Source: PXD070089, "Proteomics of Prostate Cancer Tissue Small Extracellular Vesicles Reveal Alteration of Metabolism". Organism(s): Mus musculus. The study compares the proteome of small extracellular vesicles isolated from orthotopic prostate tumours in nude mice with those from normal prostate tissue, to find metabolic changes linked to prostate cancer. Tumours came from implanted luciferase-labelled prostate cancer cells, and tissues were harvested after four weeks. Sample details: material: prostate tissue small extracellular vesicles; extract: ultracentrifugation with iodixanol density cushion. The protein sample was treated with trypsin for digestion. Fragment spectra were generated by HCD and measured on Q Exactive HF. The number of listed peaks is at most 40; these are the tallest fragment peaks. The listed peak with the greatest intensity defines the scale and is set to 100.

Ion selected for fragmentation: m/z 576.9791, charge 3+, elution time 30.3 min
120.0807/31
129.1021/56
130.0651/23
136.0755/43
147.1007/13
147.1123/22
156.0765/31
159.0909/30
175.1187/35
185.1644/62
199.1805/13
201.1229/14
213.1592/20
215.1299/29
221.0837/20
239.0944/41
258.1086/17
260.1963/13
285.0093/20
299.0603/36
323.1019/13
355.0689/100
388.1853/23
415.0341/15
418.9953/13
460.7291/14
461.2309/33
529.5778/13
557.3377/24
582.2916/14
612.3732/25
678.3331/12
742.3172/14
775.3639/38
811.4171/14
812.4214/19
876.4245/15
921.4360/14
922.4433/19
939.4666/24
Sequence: LKGEALLQTPEC(+57.02)EIK
Estimated confidence: 0.90
Molecular formula: C75H129N19O25S
Explained intensity: 17%
Cleavages seen: 4 of 14
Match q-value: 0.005
From protein: Titin (Ttn, A2ASS6)
Protein's organism: Mus musculus
Fragment annotation:
  147.11 y1
  260.20 y2
  775.36 y6
  388.19 y6 2+
  612.37 b6
  129.10 y1-H2O